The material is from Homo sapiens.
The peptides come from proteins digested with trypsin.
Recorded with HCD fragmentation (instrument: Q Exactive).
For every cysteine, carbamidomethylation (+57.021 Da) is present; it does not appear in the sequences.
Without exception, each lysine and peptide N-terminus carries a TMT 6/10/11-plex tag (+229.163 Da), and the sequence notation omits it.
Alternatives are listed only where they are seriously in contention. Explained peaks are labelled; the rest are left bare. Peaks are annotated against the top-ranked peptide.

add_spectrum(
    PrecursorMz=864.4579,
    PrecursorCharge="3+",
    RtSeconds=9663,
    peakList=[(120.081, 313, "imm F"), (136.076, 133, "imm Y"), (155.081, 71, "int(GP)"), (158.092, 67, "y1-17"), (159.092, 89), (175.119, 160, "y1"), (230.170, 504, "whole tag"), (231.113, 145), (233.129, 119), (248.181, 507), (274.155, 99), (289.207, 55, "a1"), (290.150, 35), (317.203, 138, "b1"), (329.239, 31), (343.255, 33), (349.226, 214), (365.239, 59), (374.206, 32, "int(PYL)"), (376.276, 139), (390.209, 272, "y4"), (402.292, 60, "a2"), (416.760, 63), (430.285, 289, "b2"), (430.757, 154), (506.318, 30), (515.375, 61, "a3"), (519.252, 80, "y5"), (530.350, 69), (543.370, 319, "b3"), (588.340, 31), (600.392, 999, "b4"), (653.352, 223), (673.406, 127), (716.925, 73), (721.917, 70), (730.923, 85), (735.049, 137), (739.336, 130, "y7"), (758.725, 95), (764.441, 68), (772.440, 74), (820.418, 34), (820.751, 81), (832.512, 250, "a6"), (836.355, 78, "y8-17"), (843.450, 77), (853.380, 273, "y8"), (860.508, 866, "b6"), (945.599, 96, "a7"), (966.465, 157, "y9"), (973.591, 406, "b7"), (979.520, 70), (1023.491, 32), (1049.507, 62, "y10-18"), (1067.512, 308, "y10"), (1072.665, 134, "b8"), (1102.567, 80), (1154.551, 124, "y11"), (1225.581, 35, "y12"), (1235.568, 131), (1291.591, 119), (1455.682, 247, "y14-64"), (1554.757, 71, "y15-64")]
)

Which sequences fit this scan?
SLLGPYLVFM(ox)ASTINGYEGTGR 0.90

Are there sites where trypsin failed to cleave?
No missed cleavages.

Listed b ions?
b1, b2, b3, b4, b6, b7 and b8.

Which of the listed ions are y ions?
y1, y4, y5, y7, y8, y9, y10, y11 and y12.

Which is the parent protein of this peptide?
RNA cytidine acetyltransferase (NAT10, Q9H0A0), residues 400 to 421.